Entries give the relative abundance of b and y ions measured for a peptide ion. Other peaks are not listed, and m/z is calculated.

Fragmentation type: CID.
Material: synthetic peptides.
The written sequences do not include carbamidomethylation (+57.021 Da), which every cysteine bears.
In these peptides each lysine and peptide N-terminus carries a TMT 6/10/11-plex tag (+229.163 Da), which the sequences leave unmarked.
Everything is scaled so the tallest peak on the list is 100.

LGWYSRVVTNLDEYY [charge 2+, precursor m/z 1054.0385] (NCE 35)
343.254	2	b1
400.276	1	b2
474.187	1	y3
546.314	1	b7 2+
586.355	3	b3
595.848	2	b8 2+
646.372	2	b9 2+
703.393	10	b10 2+
749.418	3	b4
759.935	7	b11 2+
817.449	100	b12 2+
836.450	2	b5
881.970	58	b13 2+
963.502	36	b14 2+
992.552	3	b6
1091.620	2	b7
1190.688	7	b8
1291.736	5	b9
1358.659	3	y11
1405.779	3	b10
1518.863	2	b11
1521.722	3	y12
1633.890	3	b12
1762.932	1	b13
1764.823	4	y14

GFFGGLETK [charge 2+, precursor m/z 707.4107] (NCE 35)
287.192	24	b1
376.276	34	y1
434.260	57	b2
477.323	100	y2
581.328	58	b3
606.366	45	y3
638.350	32	b4
695.371	24	b5
719.450	16	y4
776.472	32	y5
808.456	38	b6
833.493	86	y6
937.498	89	b7
980.561	69	y7
1038.546	22	b8
1127.630	17	y8

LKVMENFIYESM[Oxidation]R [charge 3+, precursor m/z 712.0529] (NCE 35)
322.154	2	y2
343.254	4	b1
350.760	12	b2 2+
400.294	23	b3 2+
409.186	13	y3
465.814	23	b4 2+
530.335	46	b5 2+
538.229	5	y4
587.357	58	b6 2+
602.769	1	y9 2+
660.891	100	b7 2+
668.289	3	y10 2+
700.512	9	b2
701.292	16	y5
717.823	48	y11 2+
798.965	16	b9 2+
799.581	29	b3
814.376	10	y6
863.486	75	b10 2+
896.452	5	y12 2+
907.002	13	b11 2+
930.621	2	b4
961.445	7	y7
980.520	9	b12 2+
1059.664	2	b5
1075.488	6	y8
1173.707	2	b6
1204.530	4	y9
1320.775	2	b7
1335.571	3	y10
1433.859	1	b8
1434.639	3	y11

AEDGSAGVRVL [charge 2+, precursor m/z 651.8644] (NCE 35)
301.207	6	b1
387.271	2	y3
430.250	12	b2
486.340	1	y4
536.783	48	b9 2+
543.361	4	y5
545.277	99	b3
586.317	20	b10 2+
602.298	3	b4
614.398	3	y6
689.330	6	b5
701.430	1	y7
758.452	100	y8
760.367	11	b6
817.389	14	b7
873.479	13	y9
916.457	11	b8
1002.521	7	y10

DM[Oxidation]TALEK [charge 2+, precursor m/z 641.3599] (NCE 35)
345.197	68	b1
376.276	100	y1
469.265	3	y6 2+
492.233	18	b2
505.318	50	y2
593.280	19	b3
618.402	48	y3
664.317	20	b4
689.440	57	y4
777.401	24	b5
790.487	40	y5
906.444	56	b6
937.523	27	y6

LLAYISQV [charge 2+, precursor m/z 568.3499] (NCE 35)
246.145	7	y2
333.177	26	y3
343.254	2	b1
446.261	66	y4
456.338	5	b2
527.375	11	b3
609.324	6	y5
680.361	3	y6
690.439	38	b4
793.445	2	y7
803.523	100	b5
890.555	25	b6
1018.613	3	b7

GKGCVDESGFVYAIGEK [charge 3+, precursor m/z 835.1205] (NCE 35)
376.276	14	y1
431.254	2	b4 2+
480.789	3	b5 2+
504.800	1	y7 2+
505.318	10	y2
538.302	51	b6 2+
562.340	61	y3
602.823	11	b7 2+
644.450	1	b2
646.339	10	b8 2+
674.850	17	b9 2+
675.424	42	y4
701.471	2	b3
714.882	1	y11 2+
746.461	31	y5
748.384	43	b10 2+
772.396	1	y12 2+
797.919	100	b11 2+
821.930	2	y13 2+
879.450	34	b12 2+
901.945	1	y14 2+
909.524	41	y6
914.969	54	b13 2+
960.570	2	b5
971.511	30	b14 2+
1000.022	10	b15 2+
1008.593	13	y7
1064.543	15	b16 2+
1075.597	5	b6
1155.661	3	y8
1204.640	1	b7
1212.683	3	y9
1291.672	1	b8
1299.715	4	y10
1348.693	2	b9
1428.757	8	y11
1495.762	3	b10
1594.830	2	b11

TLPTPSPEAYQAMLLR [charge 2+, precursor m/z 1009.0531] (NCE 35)
331.218	18	b1
401.287	2	y3
444.302	41	b2
532.328	2	y4
541.355	1	b3
596.313	5	y10 2+
603.365	3	y5
642.402	21	b4
688.356	3	y12 2+
731.423	3	y6
787.406	1	y14 2+
826.487	10	b6
843.948	11	y15 2+
894.487	5	y7
965.524	15	y8
1052.583	7	b8
1094.566	1	y9
1123.620	4	b9
1191.619	17	y10
1278.651	4	y11
1286.683	4	b10
1375.704	48	y12
1414.742	2	b11
1476.752	6	y13
1485.779	2	b12
1573.804	100	y14
1616.819	2	b13
1686.888	10	y15
1729.903	2	b14
1842.987	4	b15

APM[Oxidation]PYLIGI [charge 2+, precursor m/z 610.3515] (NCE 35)
302.207	14	y3
415.292	2	y4
545.295	100	b3
675.408	7	y6
805.412	7	b5
918.496	47	b6
919.496	21	y8
1031.580	5	b7
1088.601	2	b8